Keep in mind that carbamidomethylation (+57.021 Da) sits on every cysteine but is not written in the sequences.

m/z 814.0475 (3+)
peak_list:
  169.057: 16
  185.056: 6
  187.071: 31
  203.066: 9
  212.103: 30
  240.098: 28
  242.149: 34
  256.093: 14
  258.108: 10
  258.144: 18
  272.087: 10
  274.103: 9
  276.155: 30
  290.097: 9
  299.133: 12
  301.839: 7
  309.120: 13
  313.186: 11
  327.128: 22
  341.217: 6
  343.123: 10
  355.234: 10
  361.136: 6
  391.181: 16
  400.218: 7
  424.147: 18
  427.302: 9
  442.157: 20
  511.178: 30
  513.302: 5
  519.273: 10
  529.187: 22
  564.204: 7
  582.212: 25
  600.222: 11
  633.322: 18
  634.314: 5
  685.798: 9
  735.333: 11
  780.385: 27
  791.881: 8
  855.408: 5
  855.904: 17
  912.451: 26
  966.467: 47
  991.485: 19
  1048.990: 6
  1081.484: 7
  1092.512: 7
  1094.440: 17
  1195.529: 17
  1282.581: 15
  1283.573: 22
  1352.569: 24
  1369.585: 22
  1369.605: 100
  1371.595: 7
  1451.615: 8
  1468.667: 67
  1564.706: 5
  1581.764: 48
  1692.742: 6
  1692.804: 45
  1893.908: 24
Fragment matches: 276.155 is y2 | 391.181 is y3 | 519.273 is y4 | 633.322 is y5 | 780.385 is y6 | 966.467 is y7 | 1081.484 is y8 | 1195.529 is y9 | 1282.581 is y10 | 1369.605 is y11 | 1468.667 is y12 | 1581.764 is y13 | 855.408 is y14 2+ | 1893.908 is y16 | 187.071 is b2 | 258.108 is b3 | 258.144 is y2-H2O | 1352.569 is y11-NH3 | 1451.615 is y12-NH3 | 1564.706 is y13-NH3 | 1692.804 is y14-NH3 | 240.098 is b3-H2O | 327.128 is b4-H2O | 442.157 is b5-H2O | 529.187 is b6-H2O | 600.222 is b7-H2O | 185.056 is internal SD-H2O | 203.066 is internal SD | 242.149 is internal LQ | 256.093 is internal ASD-H2O | 272.087 is internal SDS-H2O | 274.103 is internal ASD | 290.097 is internal SDS | 313.186 is internal ALQ | 341.217 is internal QLV | 355.234 is internal LQL | 361.136 is internal ASDS | 400.218 is internal SALQ | 1283.573 is y10 iso1
Best hit: EGASDSALQLVSSNDWFNKDEK
Reliability: confident
Modified residues: none
Chemical formula: C104H158N28O40
Calculated mass: 2439.1190 Da
Bond coverage: 16 of 21
Species: Sordaria macrospora
Order taken from the database: E1-G2, S4-S6, A7-L8, E21-K22

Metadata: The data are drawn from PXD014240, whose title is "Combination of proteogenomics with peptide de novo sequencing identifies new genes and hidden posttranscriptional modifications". Source organism: Sordaria macrospora. Sample conditions: strain: R19027 (wild type); genotype: wild type; genome: PRJNA391581; material: mycelium; time: 7 days; medium: BMM liquid medium; method: trypsin digestion, pH 8. Proteolysis: trypsin.